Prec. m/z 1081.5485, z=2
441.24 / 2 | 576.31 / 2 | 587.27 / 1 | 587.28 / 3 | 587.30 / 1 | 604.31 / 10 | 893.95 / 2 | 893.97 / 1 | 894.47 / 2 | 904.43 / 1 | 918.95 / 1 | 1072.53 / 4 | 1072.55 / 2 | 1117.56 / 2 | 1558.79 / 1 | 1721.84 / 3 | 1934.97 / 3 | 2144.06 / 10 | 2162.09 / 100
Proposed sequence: QVVNYPASSVNVAADQATTAR (prob. 0.90)
Molecular formula: C91H148N28O33
Calculated mass: 2161.0764 Da
Intensity explained: 86%
Bond coverage: 4 of 20
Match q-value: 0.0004
Precursor neutral mass: 2161.082 Da
Stretches of unproven order: Q1-V2, V3-N4, P6-V10, N11-R21
Marked peaks: 441.24 [b4] | 576.31 [a5] | 587.28 [b5-NH3] | 604.31 [b5] | 1072.53 [precursor-H2O++] | 1117.56 [y11] | 1558.79 [y16] | 1721.84 [y17] | 1934.97 [y19] | 2162.09 [precursor]

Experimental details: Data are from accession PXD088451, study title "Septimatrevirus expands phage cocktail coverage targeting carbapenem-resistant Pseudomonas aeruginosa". The digest was prepared with trypsin. Acquired on timsTOF HT.